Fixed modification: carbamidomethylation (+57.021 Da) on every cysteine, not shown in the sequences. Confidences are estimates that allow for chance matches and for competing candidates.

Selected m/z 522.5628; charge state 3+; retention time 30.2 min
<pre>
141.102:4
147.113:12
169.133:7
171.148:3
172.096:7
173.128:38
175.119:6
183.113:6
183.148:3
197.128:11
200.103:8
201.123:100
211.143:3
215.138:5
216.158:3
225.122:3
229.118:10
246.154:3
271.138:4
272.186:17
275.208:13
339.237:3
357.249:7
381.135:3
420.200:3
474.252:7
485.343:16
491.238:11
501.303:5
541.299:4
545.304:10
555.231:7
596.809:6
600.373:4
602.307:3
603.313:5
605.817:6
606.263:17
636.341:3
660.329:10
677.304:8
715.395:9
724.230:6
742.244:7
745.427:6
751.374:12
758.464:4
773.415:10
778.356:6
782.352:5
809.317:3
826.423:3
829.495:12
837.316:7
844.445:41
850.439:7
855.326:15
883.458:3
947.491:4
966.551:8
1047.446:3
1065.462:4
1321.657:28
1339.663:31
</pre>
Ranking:
1. ELEDATETADAMNR (prob. 90%)
Theoretical neutral mass: 1564.6675 Da; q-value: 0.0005; Protein match: Myosin-9 (MYH9, P35579); Organism: Homo sapiens; Residues whose order the peaks leave open: E1-E7, M12-N13
Fragment matches: y_1 +R at 175.119, y_3 +MN at 420.200, y_4 +A at 491.238, y_5 +D at 606.263, y_6 +A at 677.304, y_7 +T at 778.356, b_2-H2O at 225.122, a_2 at 215.138
Further peaks fit a co-eluting peptide: DLEEDHACIPIKK [z=3] - y_1 at 147.113, b_2 at 229.118, y_2 at 275.208, y_4 at 485.343, y_6 at 758.464, y_7 at 829.495, y_8 at 966.551, y_11 at 1339.663

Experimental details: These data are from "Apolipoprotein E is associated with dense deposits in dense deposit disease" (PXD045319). The sample under study is from Homo sapiens. The study compares the glomerular proteome of two forms of C3 glomerulopathy, dense deposit disease and C3 glomerulonephritis, to explain why deposits appear dense only in dense deposit disease. Glomeruli were laser-microdissected from kidney biopsies of patient cases and controls and analysed by label-free LC-MS/MS. Sample conditions: material: laser-microdissected glomeruli (FFPE kidney biopsy); clinical group: dense deposit disease. The proteins were cleaved with trypsin.